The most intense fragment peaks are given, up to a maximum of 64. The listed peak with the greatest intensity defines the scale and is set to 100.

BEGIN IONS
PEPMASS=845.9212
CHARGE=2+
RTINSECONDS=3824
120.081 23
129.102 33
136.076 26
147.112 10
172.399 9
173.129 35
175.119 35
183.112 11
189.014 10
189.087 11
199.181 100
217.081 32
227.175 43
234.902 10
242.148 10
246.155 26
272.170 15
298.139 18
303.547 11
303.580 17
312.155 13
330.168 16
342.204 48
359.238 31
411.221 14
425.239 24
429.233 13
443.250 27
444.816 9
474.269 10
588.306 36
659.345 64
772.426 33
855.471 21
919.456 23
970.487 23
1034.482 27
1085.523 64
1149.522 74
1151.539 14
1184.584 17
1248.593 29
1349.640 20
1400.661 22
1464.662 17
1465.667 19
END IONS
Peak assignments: y1 (175.119); y2 (246.155); y3 (359.238); y4 (474.269); y5 (588.306); y6 (659.345); y7 (772.426); y8 (919.456); y9 (1034.482); y10 (1149.522); y11 (1248.593); y12 (1349.640); y13 (1464.662); b2 (227.175); b3 (342.204); b4 (443.250); y8-CH4SO (855.471); y9-CH4SO (970.487); y11-CH4SO (1184.584); y13-CH4SO (1400.661); b4-H2O (425.239); b10-H2O (1085.523); a2 (199.181); internal DT-CO (189.087); internal DT (217.081); internal LDT-H2O (312.155); internal LDT (330.168); internal LDTV (429.233); y13 isotope (1465.667)
Peptide candidates:
  LLDTVDDM(+15.99)LANDIAR	high
Calculated mass: 1689.8244 Da; Error: +2.1 ppm; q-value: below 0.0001; Protein: EH domain-containing protein 1 (EHD1, Q5E9R3); Precursor neutral mass: 1689.828 Da

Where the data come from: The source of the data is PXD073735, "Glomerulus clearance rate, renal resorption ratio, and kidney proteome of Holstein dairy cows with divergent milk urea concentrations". Sample: Bos taurus. Recorded for this sample: strain: German Holstein; material: kidney cortex and medulla; medium: total mixed ration, 15% crude protein. Proteins were subjected to digestion with trypsin. Tandem mass spectra were obtained on Q Exactive HF.